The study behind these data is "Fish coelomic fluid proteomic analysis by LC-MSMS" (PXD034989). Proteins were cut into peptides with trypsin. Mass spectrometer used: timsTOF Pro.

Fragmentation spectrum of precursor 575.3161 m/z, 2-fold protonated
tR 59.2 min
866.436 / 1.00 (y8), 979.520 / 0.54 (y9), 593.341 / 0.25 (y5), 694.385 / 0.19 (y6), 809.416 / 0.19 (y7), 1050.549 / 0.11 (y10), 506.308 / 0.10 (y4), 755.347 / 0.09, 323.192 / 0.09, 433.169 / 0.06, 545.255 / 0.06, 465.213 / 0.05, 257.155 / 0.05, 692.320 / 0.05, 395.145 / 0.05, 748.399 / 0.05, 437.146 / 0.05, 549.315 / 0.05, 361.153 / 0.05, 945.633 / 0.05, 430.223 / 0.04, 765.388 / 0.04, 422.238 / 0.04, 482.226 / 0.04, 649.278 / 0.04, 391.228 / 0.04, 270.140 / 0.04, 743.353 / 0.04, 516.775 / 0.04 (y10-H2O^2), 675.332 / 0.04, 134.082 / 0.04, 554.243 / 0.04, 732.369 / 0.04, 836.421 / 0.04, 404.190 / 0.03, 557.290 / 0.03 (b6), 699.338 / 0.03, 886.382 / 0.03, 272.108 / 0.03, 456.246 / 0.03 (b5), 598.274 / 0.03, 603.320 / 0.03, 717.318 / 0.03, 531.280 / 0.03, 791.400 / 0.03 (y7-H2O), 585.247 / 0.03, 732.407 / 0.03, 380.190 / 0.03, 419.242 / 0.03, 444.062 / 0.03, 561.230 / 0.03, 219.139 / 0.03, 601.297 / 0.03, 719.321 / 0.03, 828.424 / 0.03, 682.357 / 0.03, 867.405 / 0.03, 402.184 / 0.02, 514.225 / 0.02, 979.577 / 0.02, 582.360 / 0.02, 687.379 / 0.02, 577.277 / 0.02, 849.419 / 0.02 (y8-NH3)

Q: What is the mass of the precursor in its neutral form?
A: (m/z − 1.00728) × 2 = 1148.618 Da.

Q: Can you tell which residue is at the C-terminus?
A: R (arginine).

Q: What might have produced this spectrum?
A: VALGDTSAIFR (secure, 99%)

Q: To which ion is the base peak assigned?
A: You are looking at y8 at m/z 866.436, which corresponds to the last 8 residues (GDTSAIFR), charge 1+.

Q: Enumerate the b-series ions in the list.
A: b5 and b6.

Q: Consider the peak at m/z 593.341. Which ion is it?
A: At m/z 593.341: y5, corresponding to the last 5 residues (SAIFR), charge 1+.